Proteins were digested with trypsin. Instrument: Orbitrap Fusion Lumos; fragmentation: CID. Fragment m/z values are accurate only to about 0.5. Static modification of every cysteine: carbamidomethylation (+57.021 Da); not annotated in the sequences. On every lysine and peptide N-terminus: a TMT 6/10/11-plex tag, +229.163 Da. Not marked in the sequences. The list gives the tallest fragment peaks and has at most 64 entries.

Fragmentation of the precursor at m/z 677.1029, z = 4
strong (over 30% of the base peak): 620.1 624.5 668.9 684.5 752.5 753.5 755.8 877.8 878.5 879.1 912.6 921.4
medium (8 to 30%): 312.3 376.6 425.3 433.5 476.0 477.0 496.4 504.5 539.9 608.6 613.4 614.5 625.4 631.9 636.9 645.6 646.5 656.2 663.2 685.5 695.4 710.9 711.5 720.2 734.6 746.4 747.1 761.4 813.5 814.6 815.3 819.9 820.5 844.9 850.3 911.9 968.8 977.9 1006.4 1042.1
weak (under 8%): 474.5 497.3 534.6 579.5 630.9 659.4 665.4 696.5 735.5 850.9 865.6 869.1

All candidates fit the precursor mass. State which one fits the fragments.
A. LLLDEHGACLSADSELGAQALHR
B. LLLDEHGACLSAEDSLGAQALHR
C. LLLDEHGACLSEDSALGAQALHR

Choice B, LLLDEHGACLSAEDSLGAQALHR.

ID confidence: 99%
Assigned peaks:
  312.3 y2
  425.3 y3
  496.4 y4
  624.5 y5
  695.4 y6
  752.5 y7
  865.6 y8
  433.5 y8++
  534.6 y10++
  734.6 y14++
  814.6 y15++
  850.3 y16++
  878.5 y17++
  684.5 b4
  813.5 b5
  476.0 b6++
  504.5 b7++
  539.9 b8++
  620.1 b9++
  720.2 b11++
  755.8 b12++
  877.8 b14++
  921.4 b15++
  746.4 b12-H2O++
  968.8 b16-H2O++
  497.3 y4 iso1
  625.4 y5 iso1
  685.5 b4 iso1
  696.5 y6 iso1
  753.5 y7 iso1